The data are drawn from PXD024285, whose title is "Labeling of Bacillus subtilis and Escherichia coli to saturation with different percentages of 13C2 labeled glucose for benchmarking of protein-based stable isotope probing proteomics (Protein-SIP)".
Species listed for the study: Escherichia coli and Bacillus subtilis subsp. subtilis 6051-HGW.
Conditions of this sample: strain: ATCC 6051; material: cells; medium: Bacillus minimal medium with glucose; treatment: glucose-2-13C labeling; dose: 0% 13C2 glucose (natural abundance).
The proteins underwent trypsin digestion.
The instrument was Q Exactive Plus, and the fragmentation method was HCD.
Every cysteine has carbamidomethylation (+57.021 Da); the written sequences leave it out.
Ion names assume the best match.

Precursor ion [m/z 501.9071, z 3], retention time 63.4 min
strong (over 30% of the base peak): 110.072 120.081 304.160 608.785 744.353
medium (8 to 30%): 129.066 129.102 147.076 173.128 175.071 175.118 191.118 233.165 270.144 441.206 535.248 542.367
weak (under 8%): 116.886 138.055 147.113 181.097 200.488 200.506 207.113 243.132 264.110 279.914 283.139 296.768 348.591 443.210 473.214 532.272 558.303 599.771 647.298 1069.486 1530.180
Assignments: 175.118 y1 | 304.160 y2 | 532.272 y4 | 647.298 y5 | 744.353 y6 | 441.206 y7(2+) | 1069.486 y9 | 535.248 y9(2+) | 608.785 y10(2+) | 175.071 b2 | 599.771 y10-H2O(2+) | 270.144 b3-H2O | 147.076 a2 | 473.214 internal FSTH | 110.072 Imm-H | 120.081 Imm-F
ID: SSLFSTHPDLDER 99%
PTMs: none | Calculated monoisotopic mass: 1502.7001 Da | Bond coverage: 9 of 12 | Source protein: Protease HtpX homolog (htpX, O31657) | Location: 279-291 | Organism: Bacillus subtilis | Order not shown by the fragments: S5-T6, L10-D11